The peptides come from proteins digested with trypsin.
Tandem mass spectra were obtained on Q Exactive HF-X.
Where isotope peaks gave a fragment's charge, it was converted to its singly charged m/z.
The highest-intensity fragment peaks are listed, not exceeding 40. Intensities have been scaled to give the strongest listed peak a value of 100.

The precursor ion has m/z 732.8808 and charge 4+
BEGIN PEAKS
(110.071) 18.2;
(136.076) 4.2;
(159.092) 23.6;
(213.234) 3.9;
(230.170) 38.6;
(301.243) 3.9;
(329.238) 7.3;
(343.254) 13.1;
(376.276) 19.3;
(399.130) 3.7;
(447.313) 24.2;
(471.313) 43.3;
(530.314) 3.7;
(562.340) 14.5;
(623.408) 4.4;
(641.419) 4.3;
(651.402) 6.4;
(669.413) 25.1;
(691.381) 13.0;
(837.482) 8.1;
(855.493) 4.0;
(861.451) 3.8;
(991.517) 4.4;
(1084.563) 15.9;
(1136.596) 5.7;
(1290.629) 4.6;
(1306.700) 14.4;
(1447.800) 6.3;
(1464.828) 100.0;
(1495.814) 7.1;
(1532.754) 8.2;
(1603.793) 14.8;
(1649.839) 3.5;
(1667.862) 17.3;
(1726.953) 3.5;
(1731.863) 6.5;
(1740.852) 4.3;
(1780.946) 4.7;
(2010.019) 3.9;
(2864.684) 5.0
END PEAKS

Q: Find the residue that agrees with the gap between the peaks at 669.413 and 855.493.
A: Taking the difference yields 186.080, in agreement with tryptophan (W), residue mass 186.079.

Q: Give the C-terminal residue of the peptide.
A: It is lysine (K).

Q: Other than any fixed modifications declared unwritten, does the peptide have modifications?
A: Yes, it carries a TMT 6/10/11-plex tag on the N-terminus, a TMT 6/10/11-plex tag on K11, oxidation on M15 and a TMT 6/10/11-plex tag on K19.

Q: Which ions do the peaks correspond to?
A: 471.313 is b2 | 230.170 is whole tag | 669.413 is b4 | 447.313 is y2 | 159.092 is immonium W | 376.276 is y1 | 1667.862 is y11-CH4SO | 1084.563 is b7 | 562.340 is y3 | 343.254 is b1 | 691.381 is y4 | 837.482 is b5-H2O | 1495.814 is y9-CH4SO | 1731.863 is y11 | 651.402 is b4-H2O | 1780.946 is y12-CH4SO | 641.419 is a4 | 136.076 is immonium Y | 855.493 is b5 | 2010.019 is y14-CH4SO | 861.451 is y6-CH4SO | 530.314 is internal GDK(tmt) | 1726.953 is b11

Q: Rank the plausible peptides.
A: (tmt)-LQPTWNDLGDK(tmt)YNSM(ox)EDAK(tmt), very high

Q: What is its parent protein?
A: Thioredoxin domain-containing protein 5 (TXNDC5, Q8NBS9), residues 95 to 113.

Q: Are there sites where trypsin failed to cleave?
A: 1 missed: after K11.

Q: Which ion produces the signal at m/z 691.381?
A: That peak, m/z 691.381, is y4: the last 4 residues (EDAK), charge 1+.

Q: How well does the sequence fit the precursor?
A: By calculation the m/z is 732.8809, which means an error of -0.1 ppm.